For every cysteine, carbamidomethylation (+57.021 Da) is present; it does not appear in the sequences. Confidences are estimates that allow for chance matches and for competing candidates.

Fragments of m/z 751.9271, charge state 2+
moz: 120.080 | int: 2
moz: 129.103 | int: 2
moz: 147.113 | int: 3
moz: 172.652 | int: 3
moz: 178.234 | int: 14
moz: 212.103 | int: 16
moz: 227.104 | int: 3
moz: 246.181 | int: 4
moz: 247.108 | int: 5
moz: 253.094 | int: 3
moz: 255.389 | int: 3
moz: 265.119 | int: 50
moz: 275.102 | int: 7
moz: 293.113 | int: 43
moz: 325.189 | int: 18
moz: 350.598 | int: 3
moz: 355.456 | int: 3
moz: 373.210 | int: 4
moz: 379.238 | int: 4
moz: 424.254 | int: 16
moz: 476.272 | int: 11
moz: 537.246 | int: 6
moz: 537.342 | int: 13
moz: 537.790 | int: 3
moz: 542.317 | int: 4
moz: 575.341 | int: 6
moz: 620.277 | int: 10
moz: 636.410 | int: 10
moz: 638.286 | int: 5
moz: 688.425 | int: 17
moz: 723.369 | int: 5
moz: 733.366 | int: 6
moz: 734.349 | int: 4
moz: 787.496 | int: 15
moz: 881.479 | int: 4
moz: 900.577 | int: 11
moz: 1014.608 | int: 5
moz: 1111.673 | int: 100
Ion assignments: 147.11: y1 +K, 246.18: y2 +V, 476.27: y4 +TE, 575.34: y5 +V, 688.43: y6 +L, 787.50: y7 +V, 900.58: y8 +L, 1111.67: y10 +PN, 293.11: b2 +EY, 129.10: y1-H2O, 275.10: b2-H2O, 265.12: a2, 212.10: PN internal, 325.19: PNL internal, 424.25: VPNL internal, 537.34: PNLVL internal, 636.41: PNLVLV internal
Sequences that fit:
- EYVPNLVLVTEVK [99%]
Formula: C70H115N15O21
Precursor mass error: +0.3 ppm
Matched intensity: 78%
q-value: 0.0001
Protein: Spermine synthase (LOC113502268, A0A7E5WHD9)
Position in protein: 36-48
Taxon: Trichoplusia ni

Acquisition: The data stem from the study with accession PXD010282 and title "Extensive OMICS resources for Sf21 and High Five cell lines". The study covers Spodoptera frugiperda and Trichoplusia ni. Sample conditions: strain: High Five; material: cells; extract: tryptic peptides, high pH reversed-phase prefractionated; method: MaxQuant Andromeda peak list, HCD FTMS. Proteolysis: trypsin. Fragment peaks have been charge-reduced to 1+ wherever their charge could be determined.